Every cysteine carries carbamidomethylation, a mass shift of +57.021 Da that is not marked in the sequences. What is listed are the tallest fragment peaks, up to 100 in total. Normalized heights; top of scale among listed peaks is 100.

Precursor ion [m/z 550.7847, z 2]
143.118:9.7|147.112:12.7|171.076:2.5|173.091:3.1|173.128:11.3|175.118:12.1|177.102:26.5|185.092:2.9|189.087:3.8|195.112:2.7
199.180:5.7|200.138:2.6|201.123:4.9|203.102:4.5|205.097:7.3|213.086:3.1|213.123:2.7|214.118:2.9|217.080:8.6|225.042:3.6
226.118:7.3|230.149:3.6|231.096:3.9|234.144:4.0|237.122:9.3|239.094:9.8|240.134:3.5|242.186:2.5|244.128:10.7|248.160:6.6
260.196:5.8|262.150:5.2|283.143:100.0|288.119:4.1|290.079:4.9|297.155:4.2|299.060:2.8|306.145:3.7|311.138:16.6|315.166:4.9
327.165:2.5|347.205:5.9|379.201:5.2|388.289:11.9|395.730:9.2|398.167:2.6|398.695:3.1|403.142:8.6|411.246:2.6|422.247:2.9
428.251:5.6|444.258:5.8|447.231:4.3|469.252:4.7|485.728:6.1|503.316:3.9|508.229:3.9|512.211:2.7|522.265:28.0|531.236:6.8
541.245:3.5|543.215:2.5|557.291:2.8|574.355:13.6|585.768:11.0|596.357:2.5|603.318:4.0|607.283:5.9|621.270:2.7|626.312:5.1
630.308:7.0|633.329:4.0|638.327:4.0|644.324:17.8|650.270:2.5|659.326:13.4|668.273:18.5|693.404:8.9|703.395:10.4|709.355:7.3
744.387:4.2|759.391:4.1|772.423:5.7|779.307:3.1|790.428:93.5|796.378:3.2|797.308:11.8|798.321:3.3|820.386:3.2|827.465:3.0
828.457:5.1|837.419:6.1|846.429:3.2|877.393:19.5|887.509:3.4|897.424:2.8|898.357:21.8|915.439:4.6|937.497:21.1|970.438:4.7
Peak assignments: 147.112 is y1, 242.186 is y2-H2O, 260.196 is y2, 283.143 is a2, 288.119 is internal SEA, 311.138 is b2, 315.166 is internal ADK, 388.289 is y3, 398.167 is b3, 428.251 is internal ADKI, 469.252 is y8++, 503.316 is y4, 574.355 is y5, 703.395 is y6, 772.423 is y7-H2O, 790.428 is y7, 937.497 is y8
Interpretation: YFSEADKIK
P(correct): 99%
Lower-ranked matches: none close
Chemical formula: C51H77N11O16 | Calculated monoisotopic mass: 1099.5550 Da | Share of listed intensity explained: 38% | Backbone bonds with an ion: 8 of 8 | Taxon: Homo sapiens | Precursor neutral mass: 1099.555 Da

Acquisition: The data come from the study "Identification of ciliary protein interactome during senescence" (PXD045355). Sample species: Homo sapiens. Recorded for this sample: strain: RPTEC/TERT1; material: renal proximal tubular epithelial cells; genotype: APEX2 only; extract: streptavidin enrichment of biotinylated proteins. The peptides come from proteins digested with trypsin. Tandem mass spectra were obtained on Q Exactive.